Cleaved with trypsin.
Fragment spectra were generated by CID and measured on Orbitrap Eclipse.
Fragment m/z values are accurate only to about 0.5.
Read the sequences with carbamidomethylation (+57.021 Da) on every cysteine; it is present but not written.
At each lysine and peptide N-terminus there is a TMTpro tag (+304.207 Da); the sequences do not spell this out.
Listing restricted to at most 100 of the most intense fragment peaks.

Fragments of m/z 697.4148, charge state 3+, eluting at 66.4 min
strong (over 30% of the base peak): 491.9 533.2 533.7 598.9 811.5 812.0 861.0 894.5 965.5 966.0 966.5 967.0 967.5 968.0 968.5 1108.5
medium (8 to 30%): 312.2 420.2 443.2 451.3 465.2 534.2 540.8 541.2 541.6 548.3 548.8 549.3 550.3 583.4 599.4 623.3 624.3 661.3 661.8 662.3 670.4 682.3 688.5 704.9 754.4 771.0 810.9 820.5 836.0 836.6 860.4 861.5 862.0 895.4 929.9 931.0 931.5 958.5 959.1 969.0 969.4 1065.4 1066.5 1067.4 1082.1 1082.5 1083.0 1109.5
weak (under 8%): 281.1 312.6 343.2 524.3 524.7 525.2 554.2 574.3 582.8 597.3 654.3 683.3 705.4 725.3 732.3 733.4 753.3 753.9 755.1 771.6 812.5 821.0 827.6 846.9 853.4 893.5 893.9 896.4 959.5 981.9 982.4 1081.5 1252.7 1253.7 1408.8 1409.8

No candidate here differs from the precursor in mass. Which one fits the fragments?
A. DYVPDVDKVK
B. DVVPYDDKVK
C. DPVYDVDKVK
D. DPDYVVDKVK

DYVPDVDKVK, listed as A. Series b and y, matched ions: 17 for A, 11 for B, 12 for C and 12 for D.

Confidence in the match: 99%
Marked peaks: [(491.9, "y3++"), (811.5, "b9-H2O++"), (598.9, "y5++"), (894.5, "b5"), (1108.5, "b7"), (682.3, "b3"), (820.5, "b9++"), (583.4, "b2"), (836.0, "y9++"), (420.2, "b1"), (704.9, "y7++"), (451.3, "y1"), (754.4, "y8++"), (771.0, "b8++"), (1109.5, "b7 isotope"), (895.4, "b5 isotope"), (1408.8, "y7"), (683.3, "b3 isotope"), (654.3, "a3"), (1409.8, "y7 isotope")]